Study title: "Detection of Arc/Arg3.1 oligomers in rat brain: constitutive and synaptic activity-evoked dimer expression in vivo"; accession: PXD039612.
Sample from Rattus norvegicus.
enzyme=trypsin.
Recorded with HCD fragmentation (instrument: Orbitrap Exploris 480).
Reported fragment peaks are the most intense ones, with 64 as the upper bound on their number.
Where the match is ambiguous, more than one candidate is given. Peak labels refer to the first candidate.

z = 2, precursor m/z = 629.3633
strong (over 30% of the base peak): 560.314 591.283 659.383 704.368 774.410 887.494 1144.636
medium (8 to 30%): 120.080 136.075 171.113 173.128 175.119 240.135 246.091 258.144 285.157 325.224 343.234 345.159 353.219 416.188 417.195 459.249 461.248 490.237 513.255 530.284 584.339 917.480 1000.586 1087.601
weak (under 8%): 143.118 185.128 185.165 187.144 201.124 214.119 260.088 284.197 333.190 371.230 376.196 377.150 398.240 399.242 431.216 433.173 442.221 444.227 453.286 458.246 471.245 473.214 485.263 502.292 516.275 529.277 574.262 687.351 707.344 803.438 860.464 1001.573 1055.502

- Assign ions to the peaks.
  - 143.118: a2
- 171.113: b2
- 173.128: internal-SI-CO
- 175.119: y1
- 201.124: internal-SI
- 240.135: b3-H2O
- 258.144: b3
- 333.190: y3
- 343.234: a4
- 353.219: b4-H2O
- 371.230: b4
- 444.227: y4-NH3
- 461.248: y4
- 560.314: y5
- 659.383: y6
- 774.410: y7
- 887.494: y8
- 1000.586: y9
- 1087.601: y10
- 1144.636: y11

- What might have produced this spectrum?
  IGSILDVVQTGR
ID confidence: secure

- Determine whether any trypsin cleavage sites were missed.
  Missed sites: 0.

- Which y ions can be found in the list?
  y1, y3, y4, y5, y6, y7, y8, y9, y10 and y11.